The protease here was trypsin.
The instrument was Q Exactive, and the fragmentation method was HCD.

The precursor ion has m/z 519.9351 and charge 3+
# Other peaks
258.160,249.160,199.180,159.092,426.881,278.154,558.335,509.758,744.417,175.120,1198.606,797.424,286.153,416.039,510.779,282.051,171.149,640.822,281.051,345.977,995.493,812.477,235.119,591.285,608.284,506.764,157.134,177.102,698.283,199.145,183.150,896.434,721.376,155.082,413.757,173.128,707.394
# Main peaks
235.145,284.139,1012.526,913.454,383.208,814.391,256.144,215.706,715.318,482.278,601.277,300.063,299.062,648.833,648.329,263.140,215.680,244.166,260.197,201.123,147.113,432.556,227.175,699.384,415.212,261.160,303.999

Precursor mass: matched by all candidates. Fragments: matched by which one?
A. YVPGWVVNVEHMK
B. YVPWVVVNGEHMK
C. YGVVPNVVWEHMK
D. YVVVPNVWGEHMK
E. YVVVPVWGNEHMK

Answer: B
Counting the matched b and y ions gives 7 for A, 14 for B, 4 for C, 8 for D and 8 for E.

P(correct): 99%
Ions assigned:
mz,ion
147.113,y1
159.092,imm. W
171.149,internal VV-CO
199.145,internal VV
235.145,a2
256.144,internal PW-CO
258.160,internal WV-CO
263.140,b2
278.154,y2
284.139,internal PW
286.153,internal WV
383.208,internal VPW
415.212,y3
432.556,y11³⁺
482.278,internal VPWV
506.764,y9²⁺
591.285,y10-NH3²⁺
601.277,y5
640.822,b11²⁺
648.329,y11²⁺
648.833,y11²⁺ isotope
698.283,y6-NH3
715.318,y6
744.417,b6
814.391,y7
896.434,y8-NH3
913.454,y8
995.493,y9-NH3
1012.526,y9
1198.606,y10